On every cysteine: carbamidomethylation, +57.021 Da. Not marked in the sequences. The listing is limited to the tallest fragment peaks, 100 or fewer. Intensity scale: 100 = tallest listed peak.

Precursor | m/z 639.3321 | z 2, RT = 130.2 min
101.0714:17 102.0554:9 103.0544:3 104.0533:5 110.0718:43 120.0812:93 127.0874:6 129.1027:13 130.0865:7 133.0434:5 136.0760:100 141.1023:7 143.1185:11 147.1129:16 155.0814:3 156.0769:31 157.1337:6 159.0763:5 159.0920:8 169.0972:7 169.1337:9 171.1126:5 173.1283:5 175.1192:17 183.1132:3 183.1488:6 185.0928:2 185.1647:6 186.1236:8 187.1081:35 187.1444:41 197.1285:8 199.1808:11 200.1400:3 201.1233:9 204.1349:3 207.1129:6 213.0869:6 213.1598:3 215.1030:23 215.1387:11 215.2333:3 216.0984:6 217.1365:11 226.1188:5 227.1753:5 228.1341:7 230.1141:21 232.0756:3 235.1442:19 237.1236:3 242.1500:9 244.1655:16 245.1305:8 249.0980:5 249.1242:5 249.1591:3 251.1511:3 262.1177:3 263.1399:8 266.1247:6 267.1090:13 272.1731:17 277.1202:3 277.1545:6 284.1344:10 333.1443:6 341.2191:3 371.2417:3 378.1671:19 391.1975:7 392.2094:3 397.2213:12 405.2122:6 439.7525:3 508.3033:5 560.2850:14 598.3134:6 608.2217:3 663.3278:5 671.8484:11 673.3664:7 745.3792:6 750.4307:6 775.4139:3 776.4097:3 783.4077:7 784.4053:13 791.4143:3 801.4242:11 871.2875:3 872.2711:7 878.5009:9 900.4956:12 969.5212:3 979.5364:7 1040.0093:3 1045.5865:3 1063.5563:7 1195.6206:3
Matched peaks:
- 156.0769: y1
- 284.1344: y2
- 397.2213: y3
- 560.2850: y4
- 673.3664: y5
- 801.4242: y6
- 900.4956: y7
- 1063.5563: y8
- 215.1030: b2
- 378.1671: b3
- 266.1247: y2-H2O
- 267.1090: y2-NH3
- 784.4053: y6-NH3
- 187.1081: a2
- 341.2191: internal VQL
- 391.1975: internal YVQ
- 405.2122: internal QLY
- 101.0714: immonium Q
- 110.0718: immonium H
- 136.0760: immonium Y
Candidates, best first: {"DVYVQLYLQH": 0.99}
Molecular formula: C60H88N14O17
Calculated mass: 1276.6452 Da
Mass error: +3.5 ppm
Intensity explained: 38%
Termini: one end was not made by the enzyme

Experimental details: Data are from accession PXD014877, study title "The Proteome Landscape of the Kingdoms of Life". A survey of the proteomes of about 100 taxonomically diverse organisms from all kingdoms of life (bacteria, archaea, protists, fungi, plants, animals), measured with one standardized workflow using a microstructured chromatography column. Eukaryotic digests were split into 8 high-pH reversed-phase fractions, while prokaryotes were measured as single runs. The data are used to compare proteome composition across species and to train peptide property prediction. Protease: trypsin. MS/MS on Q Exactive, fragmentation by HCD.